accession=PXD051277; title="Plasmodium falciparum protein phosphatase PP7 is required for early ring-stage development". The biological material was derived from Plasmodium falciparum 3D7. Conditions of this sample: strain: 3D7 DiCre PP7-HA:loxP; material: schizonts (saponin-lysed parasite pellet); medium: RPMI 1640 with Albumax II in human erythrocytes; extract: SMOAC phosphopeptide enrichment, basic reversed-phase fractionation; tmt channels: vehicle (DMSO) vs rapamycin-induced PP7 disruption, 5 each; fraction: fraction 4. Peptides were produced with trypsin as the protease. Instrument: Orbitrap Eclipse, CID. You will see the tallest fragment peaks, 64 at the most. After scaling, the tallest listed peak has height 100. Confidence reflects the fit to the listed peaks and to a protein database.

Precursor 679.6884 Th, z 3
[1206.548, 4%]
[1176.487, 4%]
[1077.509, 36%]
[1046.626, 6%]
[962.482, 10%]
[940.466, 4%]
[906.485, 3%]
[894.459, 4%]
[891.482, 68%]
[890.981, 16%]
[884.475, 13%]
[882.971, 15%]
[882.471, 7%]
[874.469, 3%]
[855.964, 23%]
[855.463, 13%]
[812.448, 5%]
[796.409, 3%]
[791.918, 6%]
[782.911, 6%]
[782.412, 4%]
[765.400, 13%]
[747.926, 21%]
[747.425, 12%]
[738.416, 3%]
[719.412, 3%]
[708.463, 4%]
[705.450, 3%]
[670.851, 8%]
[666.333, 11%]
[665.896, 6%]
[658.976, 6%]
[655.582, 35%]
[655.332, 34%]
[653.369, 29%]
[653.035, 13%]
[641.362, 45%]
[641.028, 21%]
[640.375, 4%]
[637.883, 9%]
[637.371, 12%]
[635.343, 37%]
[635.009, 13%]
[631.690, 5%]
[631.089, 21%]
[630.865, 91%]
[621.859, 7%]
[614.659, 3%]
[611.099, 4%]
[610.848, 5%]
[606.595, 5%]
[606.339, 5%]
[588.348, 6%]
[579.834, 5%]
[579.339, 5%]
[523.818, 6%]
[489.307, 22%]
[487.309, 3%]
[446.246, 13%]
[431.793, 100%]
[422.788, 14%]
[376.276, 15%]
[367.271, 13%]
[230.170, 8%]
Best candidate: (+229.16)-SEGYVQS(+79.97)DEK(+229.16)K(+229.16), probability 99%
Modified residues: a TMT 6/10/11-plex tag on the N-terminus, phosphorylation on S7, a TMT 6/10/11-plex tag on K10 and a TMT 6/10/11-plex tag on K11; Calculated monoisotopic mass: 2036.0436 Da; Precursor error: -0.1 ppm; Protein: Inhibitor of growth protein N-terminal histone-binding domain-containing protein (PF3D7_1017600, Q8IJM3); Neutral mass: 2036.043 Da
Labelled peaks: [(376.28, "y1"), (367.27, "y2++"), (431.79, "y3++"), (489.31, "y4++"), (796.41, "y9++"), (446.25, "b2"), (666.33, "b4"), (765.40, "b5"), (422.79, "y3-H2O++"), (1046.63, "y5-H3PO4"), (523.82, "y5-H3PO4++"), (747.43, "y9-H3PO4++"), (962.48, "b7-H3PO4"), (1077.51, "b8-H3PO4"), (1206.55, "b9-H3PO4"), (782.41, "b10-H3PO4++"), (230.17, "whole tag"), (747.93, "y9-H3PO4++ isotope"), (782.91, "b10-H3PO4++ isotope")]